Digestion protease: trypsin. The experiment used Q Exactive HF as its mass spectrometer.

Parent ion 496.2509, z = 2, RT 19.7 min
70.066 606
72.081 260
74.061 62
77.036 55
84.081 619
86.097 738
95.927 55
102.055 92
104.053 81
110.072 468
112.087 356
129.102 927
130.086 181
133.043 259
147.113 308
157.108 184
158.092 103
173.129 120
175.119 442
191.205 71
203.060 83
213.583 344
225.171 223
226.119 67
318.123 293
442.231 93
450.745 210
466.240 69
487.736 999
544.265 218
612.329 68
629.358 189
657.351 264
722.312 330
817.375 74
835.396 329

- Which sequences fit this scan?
  1) RLGC[Carbamidomethyl]GLC[Carbamidomethyl]R 0.99

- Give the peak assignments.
  imm L/I at 86.10 | imm R-NH3 at 112.09 | imm C(cam) at 133.04 | y(1)-H2O at 157.11 | y(1)-NH3 at 158.09 | y(1) at 175.12 | y(2)-NH3 at 318.12 | precursor-NH3 2+ at 487.74 | b(5) at 544.27 | a(6) at 629.36 | b(6) at 657.35 | y(6) at 722.31 | b(7) at 817.38 | y(7) at 835.40

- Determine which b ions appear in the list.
  b5, b6 and b7.

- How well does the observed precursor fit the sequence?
  Theoretical m/z = 496.2498, thus error = +2.1 ppm.